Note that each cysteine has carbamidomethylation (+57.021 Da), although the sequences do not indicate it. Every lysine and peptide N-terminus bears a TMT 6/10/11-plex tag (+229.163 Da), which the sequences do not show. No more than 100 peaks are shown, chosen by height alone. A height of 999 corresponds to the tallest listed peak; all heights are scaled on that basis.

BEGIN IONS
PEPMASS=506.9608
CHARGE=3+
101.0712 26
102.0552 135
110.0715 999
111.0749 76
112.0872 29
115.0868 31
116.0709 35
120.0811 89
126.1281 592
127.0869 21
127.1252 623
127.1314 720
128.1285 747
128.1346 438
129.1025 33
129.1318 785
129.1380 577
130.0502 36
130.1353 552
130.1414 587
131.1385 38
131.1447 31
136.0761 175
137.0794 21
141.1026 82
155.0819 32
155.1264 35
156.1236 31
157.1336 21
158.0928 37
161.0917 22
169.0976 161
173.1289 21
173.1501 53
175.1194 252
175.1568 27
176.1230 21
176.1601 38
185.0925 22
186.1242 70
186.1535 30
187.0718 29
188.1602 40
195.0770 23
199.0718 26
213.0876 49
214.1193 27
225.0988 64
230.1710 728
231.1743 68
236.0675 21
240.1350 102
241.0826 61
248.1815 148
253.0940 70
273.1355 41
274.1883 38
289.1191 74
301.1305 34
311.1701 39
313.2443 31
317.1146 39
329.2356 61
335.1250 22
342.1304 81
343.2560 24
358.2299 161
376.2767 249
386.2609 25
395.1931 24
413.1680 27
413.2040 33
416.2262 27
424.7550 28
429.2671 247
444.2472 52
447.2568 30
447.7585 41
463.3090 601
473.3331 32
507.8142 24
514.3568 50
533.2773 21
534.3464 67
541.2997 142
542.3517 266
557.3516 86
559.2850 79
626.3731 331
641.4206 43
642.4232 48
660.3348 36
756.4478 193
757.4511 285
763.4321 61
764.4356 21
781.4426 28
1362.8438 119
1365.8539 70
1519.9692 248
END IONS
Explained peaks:
m/z 376.2767: y1 +K
m/z 463.3090: y2 +S
m/z 626.3731: y3 +Y
m/z 763.4321: y4 +H
m/z 358.2299: b1 +Q
m/z 429.2671: b2 +A
m/z 542.3517: b3 +L
m/z 641.4206: b4 +V
m/z 756.4478: b5 +D
m/z 447.2568: b6²⁺ +H
m/z 514.3568: a3
m/z 225.0988: internal DH-CO
m/z 253.0940: internal DH
m/z 273.1355: internal HY-CO
m/z 301.1305: internal HY
m/z 101.0712: Imm-Q
m/z 110.0715: Imm-H
m/z 136.0761: Imm-Y
m/z 230.1710: tag ion
m/z 126.1281: tag reporter
m/z 127.1252: tag reporter
m/z 127.1314: tag reporter
m/z 128.1285: tag reporter
m/z 128.1346: tag reporter
m/z 129.1318: tag reporter
m/z 129.1380: tag reporter
m/z 130.1353: tag reporter
m/z 130.1414: tag reporter
m/z 131.1385: tag reporter
m/z 131.1447: tag reporter
m/z 111.0749: Imm-H isotope
m/z 137.0794: Imm-Y isotope
m/z 231.1743: tag ion isotope
m/z 764.4356: y4 isotope
Top hit: QALVDHYSK
Certainty: 99%
Runners-up: none in contention
Chemical formula: C63[13C]8H113N15[15N]2O19; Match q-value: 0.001; Protein match: Gamma-tubulin complex component 6 (TUBGCP6, Q96RT7); Protein positions: 758-766; Measured neutral mass: 1517.861 Da; Residues the ladder does not order: none

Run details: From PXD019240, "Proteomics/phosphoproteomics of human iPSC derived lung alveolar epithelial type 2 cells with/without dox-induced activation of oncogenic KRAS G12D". Sample organism: Homo sapiens. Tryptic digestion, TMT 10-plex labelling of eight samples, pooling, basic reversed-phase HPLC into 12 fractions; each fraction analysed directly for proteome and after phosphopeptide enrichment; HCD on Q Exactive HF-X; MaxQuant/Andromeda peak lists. Recorded for this sample: strain: iPSC line with NKX2-1 GFP and SFTPC tdTomato reporters; material: iPSC-derived alveolar epithelial type 2 cells; genotype: doxycycline-inducible KRAS G12D in AAVS1; extract: whole proteome; tmt mix: doxycycline vs vehicle. The enzyme used for digestion was trypsin. Which instrument? Q Exactive HF-X. Processing: isotope clusters collapsed and converted to charge 1; other peaks left as measured.